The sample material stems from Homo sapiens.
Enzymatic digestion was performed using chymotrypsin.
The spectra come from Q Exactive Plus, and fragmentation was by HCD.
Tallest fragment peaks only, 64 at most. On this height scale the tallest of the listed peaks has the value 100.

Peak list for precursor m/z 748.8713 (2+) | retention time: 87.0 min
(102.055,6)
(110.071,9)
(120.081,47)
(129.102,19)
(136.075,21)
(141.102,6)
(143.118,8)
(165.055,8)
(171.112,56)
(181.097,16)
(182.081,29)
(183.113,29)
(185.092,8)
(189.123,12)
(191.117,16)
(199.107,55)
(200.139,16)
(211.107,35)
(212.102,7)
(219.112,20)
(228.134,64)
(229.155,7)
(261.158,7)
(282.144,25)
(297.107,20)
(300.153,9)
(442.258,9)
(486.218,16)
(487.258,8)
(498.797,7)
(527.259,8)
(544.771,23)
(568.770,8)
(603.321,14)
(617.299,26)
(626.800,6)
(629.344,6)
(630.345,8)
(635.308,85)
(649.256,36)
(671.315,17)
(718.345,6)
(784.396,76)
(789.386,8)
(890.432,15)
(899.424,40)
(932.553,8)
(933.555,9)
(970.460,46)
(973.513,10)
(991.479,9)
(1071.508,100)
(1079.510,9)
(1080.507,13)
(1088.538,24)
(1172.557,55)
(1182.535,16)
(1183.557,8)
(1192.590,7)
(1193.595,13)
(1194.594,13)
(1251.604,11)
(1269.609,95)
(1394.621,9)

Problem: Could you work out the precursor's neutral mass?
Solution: First m/z − 1.00728, then × 2: 1495.728 Da.

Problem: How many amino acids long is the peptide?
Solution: 13 residues.

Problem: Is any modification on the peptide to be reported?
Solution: No modifications to list.

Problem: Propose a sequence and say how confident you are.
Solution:
#1 LNPTTADLRFADY (prob. 99%)

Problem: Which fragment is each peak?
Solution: 1071.508 = y9, 1269.609 = y11, 635.308 = y11++, 784.396 = y6, 228.134 = b2, 171.112 = PT-CO internal, 199.107 = PT internal, 1172.557 = y10, 120.081 = imm. F, 970.460 = y8, 899.424 = y7, 211.107 = b2-NH3, 182.081 = y1, 282.144 = PTT-H2O internal, 136.075 = imm. Y, 297.107 = y2, 219.112 = FA internal, 671.315 = y5, 181.097 = PT-H2O internal, 200.139 = a2, 191.117 = FA-CO internal, 486.218 = PTTAD internal, 1251.604 = y11-H2O, 300.153 = PTT internal, 212.102 = NP internal, 626.800 = y11-NH3++